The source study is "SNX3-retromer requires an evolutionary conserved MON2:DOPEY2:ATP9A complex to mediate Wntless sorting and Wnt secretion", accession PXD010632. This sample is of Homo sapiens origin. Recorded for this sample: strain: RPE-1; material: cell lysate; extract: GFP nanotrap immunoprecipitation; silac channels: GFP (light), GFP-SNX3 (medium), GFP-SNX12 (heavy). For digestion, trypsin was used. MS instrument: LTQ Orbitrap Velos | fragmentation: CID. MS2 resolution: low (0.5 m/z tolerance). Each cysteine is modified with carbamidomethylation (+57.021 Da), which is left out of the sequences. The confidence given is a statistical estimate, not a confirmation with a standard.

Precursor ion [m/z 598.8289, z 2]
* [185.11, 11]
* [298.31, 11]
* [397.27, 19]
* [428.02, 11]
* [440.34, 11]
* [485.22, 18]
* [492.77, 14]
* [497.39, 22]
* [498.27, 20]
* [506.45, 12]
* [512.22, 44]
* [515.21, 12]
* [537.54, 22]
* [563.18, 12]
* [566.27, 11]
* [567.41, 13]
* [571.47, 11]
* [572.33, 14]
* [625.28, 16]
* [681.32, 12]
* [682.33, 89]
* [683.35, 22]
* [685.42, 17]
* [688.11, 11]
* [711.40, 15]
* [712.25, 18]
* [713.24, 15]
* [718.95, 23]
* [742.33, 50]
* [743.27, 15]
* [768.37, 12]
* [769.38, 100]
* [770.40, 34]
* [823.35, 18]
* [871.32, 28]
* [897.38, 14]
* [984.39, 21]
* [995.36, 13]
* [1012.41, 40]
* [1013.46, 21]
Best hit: LADQSGLDVIR(+10.01) (confidence 99%)
Modified residues: a heavy SILAC label on R11; Elemental formula: C44[13C]6H87N11[15N]4O18; Precursor error: -0.3 ppm; Matched intensity: 53%; Bond coverage: 7 of 10; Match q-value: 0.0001; Protein's organism: Homo sapiens; Neutral mass: 1195.643 Da; Order not fixed by the main ion series: L1-A2, V9-R11
Peak assignments:
y3+: 397.27
y4+: 512.22
y5+: 625.28
y6+: 682.33
y7+: 769.38
y8+: 897.38
y9+: 1012.41
b4+: 428.02
b5+: 515.21
b6+: 572.33
b7+: 685.42
y1+ or b2+: 185.11
b10-NH3+ or y9-NH3+: 995.36
y6+ M+1: 683.35
y7+ M+1: 770.40
y9+ M+1: 1013.46